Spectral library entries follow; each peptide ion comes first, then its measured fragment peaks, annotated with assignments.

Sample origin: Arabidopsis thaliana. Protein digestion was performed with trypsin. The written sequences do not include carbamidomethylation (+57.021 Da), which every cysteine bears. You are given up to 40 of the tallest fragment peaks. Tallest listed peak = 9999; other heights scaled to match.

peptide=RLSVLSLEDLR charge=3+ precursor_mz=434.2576
147.112, 522; 158.092, 693 [y1-NH3+]; 173.128, 2348 [internal-LS-CO]; 175.118, 2661 [y1+]; 201.123, 934 [internal-LS];
203.101, 485; 210.950, 464; 215.138, 496; 258.145, 651; 288.202, 9999 [y2+];
350.697, 980; 357.224, 2438 [b3+]; 362.246, 1061; 393.225, 571; 400.232, 596;
403.229, 2312 [y3+]; 416.176, 862; 428.298, 5292 [a4+]; 456.292, 9989 [b4+]; 458.305, 525;
471.733, 504; 480.249, 1615; 506.305, 702; 514.262, 588 [y4-H2O+]; 532.271, 5976 [y4+];
536.790, 1903; 541.382, 2629 [a5+]; 565.299, 1382; 569.376, 4235 [b5+]; 572.309, 798;
600.818, 864; 638.397, 3352 [b6-H2O+]; 645.355, 2707 [y5+]; 656.406, 4082 [b6+]; 700.387, 773;
714.377, 620 [y6-H2O+]; 732.387, 6327 [y6+]; 741.495, 486; 799.462, 698; 1196.959, 511
Estimated confidence: confident